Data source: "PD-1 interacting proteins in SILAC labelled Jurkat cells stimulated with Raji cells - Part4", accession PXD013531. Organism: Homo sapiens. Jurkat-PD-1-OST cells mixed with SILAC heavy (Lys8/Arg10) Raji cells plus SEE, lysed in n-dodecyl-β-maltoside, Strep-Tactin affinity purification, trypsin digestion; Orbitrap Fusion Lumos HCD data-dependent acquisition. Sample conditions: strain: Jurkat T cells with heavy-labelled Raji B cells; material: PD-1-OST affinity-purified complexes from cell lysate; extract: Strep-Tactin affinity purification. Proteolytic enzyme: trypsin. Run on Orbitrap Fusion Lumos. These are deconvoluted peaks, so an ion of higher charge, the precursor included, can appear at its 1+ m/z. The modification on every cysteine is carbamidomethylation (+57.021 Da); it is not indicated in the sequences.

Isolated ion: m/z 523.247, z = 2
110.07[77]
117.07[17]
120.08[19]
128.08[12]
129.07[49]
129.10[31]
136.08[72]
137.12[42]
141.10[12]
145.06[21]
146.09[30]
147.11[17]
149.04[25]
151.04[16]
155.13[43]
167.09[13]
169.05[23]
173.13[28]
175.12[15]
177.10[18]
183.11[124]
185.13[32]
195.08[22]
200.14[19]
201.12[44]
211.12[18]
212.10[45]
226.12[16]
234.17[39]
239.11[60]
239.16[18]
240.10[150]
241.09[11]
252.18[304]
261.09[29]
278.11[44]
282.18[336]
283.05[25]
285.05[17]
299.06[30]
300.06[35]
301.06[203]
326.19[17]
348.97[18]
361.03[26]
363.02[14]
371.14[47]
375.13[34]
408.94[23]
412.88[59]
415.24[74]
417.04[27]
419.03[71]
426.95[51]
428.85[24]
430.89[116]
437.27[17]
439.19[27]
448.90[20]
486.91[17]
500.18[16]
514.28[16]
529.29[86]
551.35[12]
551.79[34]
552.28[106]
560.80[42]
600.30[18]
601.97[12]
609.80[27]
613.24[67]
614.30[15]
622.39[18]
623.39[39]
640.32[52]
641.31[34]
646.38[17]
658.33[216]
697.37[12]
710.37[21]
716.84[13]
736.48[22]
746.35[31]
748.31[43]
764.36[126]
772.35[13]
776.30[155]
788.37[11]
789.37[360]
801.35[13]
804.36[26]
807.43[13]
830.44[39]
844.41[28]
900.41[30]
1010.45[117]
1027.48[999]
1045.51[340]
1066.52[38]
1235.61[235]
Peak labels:
ion	m/z
y1	155.13
y2	252.18
y3	415.24
y4	529.29
y5	658.33
y6	789.37
y1-18	137.12
y2-18	234.17
y5-18	640.32
y5-17	641.31
y6-17	772.35
y7-17	900.41
b2-18	239.11
b2-17	240.10
b3-17	371.14
b4-17	500.18
b5-18	613.24
b6-18	776.30
int. MEN	375.13
imm(Y)	136.08
Leading candidate: QQMENYPK[+8.0142] (very strong, 99%)
Protein's organism: Homo sapiens; Stretches of unproven order: none